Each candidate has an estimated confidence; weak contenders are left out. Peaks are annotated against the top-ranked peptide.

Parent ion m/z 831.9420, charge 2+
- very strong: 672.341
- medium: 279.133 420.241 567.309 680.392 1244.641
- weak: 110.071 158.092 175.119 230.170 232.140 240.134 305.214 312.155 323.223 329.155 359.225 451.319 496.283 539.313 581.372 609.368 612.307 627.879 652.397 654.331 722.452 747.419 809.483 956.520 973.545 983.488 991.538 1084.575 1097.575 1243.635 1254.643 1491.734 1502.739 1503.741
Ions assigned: 175.119 is y1 +R, 232.140 is y2 +G, 672.341 is y7, 983.488 is y10 +PVD, 1243.635 is y12 +FL, 420.241 is b1 +[+304.2071]-D, 567.309 is b2 +F, 680.392 is b3 +L, 991.538 is b6 +PVD, 158.092 is y1-NH3, 329.155 is y3-NH3, 654.331 is y7-H2O, 539.313 is a2, 652.397 is a3, 240.134 is PAA internal, 312.155 is PVD internal, 305.214 is intact tag
First choice: [+304.2071]-DFLPVDPAASNGR 0.99
Chemical formula: C67[13C]7H116N18[15N]2O23
Theoretical neutral mass: 1661.8698 Da
Bond coverage: 6 of 12
Order not shown by the fragments: P4-D6, P7-N11

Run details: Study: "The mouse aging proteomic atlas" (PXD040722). This sample is of Mus musculus origin. Recorded for this sample: strain: C57BL/6J; genotype: wild type; mixed in run: ages 6, 15, 24 and 30 months. Enzyme used for proteolysis: trypsin. Spectra from Orbitrap Fusion Lumos.